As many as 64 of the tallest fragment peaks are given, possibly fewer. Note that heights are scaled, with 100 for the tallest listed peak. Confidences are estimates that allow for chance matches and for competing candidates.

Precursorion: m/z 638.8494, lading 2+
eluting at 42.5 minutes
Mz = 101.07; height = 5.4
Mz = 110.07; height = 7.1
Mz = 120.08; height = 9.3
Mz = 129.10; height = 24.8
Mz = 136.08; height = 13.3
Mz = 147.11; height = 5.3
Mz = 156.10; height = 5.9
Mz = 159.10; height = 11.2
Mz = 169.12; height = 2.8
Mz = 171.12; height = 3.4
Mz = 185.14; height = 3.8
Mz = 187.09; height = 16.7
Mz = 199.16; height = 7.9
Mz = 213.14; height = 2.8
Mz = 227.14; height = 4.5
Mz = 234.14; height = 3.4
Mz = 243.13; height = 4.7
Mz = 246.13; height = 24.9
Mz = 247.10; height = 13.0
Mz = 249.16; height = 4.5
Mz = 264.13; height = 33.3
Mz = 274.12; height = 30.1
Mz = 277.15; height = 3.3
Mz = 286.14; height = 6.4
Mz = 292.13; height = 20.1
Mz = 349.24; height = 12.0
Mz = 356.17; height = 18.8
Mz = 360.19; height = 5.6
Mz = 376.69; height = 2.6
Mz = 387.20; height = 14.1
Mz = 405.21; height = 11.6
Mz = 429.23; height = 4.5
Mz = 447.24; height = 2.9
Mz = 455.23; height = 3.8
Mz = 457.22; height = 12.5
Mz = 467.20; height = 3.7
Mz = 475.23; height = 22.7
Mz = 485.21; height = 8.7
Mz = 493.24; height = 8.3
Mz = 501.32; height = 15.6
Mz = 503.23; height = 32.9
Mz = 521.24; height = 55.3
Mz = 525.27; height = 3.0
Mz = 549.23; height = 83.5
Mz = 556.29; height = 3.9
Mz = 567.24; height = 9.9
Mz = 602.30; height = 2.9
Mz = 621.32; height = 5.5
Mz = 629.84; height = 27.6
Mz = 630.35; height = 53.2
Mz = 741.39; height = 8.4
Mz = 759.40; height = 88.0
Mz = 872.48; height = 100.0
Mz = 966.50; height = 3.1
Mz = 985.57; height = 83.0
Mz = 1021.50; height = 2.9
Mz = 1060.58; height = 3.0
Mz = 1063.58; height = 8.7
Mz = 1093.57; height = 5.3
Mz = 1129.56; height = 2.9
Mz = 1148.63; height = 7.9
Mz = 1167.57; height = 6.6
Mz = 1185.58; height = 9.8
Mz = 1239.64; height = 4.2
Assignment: QYIIEELNVR (prob. 0.99)
PTMs: none; Elemental formula: C57H93N15O18; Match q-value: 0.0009
What each peak is: a1 at 101.07, Imm-Y at 136.08, int(IE) at 243.13, a2 at 264.13, b2 at 292.13, b3-18 at 387.20, b3 at 405.21, y4 at 501.32, precursor-18^2 at 629.84, y5 at 630.35, y6-18 at 741.39, y6 at 759.40, y7 at 872.48, y8 at 985.57, y9 at 1148.63

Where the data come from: The peptides come from proteins digested with trypsin.